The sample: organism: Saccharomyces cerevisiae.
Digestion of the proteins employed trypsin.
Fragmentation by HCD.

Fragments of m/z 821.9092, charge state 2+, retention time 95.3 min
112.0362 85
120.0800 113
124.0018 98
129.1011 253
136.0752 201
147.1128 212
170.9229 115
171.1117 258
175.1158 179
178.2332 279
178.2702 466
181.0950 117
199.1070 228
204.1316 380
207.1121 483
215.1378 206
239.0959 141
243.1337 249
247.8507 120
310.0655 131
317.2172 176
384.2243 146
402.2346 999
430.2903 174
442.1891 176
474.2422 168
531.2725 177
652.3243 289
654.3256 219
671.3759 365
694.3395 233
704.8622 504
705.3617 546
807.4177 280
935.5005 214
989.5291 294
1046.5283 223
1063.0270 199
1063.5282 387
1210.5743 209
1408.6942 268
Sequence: SFPTFQQLYEPGTK (0.99)
PTMs: none; Molecular formula: C77H111N17O23; Matched intensity: 55%; Backbone bonds with an ion: 8 of 13; Neutral mass: 1641.804 Da
Peaks accounted for:
147.1128 → y1
402.2346 → y4
531.2725 → y5
694.3395 → y6
807.4177 → y7
935.5005 → y8
1063.5282 → y9
1408.6942 → y12
704.8622 → y12^2
129.1011 → y1-18
384.2243 → y4-18
1046.5283 → y9-17
207.1121 → a2
171.1117 → internal PT-28
181.0950 → internal PT-18
199.1070 → internal PT
120.0800 → immonium F
136.0752 → immonium Y
705.3617 → y12^2 13C